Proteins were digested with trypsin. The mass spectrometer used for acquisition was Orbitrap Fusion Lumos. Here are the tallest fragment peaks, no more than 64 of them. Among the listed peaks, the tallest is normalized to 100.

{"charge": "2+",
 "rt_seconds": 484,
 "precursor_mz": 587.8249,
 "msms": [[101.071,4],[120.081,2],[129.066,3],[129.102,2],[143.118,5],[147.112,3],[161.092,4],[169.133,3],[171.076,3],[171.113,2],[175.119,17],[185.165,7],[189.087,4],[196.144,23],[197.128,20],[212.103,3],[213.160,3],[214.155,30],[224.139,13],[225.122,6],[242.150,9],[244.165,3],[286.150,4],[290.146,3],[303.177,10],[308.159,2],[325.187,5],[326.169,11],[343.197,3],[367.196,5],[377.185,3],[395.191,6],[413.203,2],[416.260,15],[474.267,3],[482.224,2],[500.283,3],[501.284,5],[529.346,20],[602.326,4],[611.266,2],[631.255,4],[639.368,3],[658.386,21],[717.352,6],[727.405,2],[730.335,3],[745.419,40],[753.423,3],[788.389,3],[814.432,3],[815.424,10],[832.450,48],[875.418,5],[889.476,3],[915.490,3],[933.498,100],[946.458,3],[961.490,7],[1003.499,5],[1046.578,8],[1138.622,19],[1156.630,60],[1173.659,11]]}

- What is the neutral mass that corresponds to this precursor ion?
  1173.635 Da, obtained as 2 × (m/z − 1.00728).

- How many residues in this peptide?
  Number of residues: 10.

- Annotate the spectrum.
  y1 +R (175.119), y2 +Q (303.177), y3 +L (416.260), y4 +L (529.346), y5 +E (658.386), y6 +S (745.419), y7 +S (832.450), y8 +T (933.498), y9 +L (1046.578), b2 +QL (242.150), b3 +T (343.197), y2-NH3 (286.150), y6-H2O (727.405), y7-NH3 (815.424), y8-H2O (915.490), b2-H2O (224.139), b2-NH3 (225.122), b3-H2O (325.187), b3-NH3 (326.169), b4-NH3 (413.203), a1 (101.071), a2 (214.155), internal TS-CO (161.092), internal TS-H2O (171.076), internal TS (189.087)

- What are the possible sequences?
  QLTSSELLQR (confident)

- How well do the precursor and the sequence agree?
  The calculated m/z equals 587.8250; accordingly, the error equals -0.1 ppm.

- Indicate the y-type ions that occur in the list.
  y1, y2, y3, y4, y5, y6, y7, y8 and y9.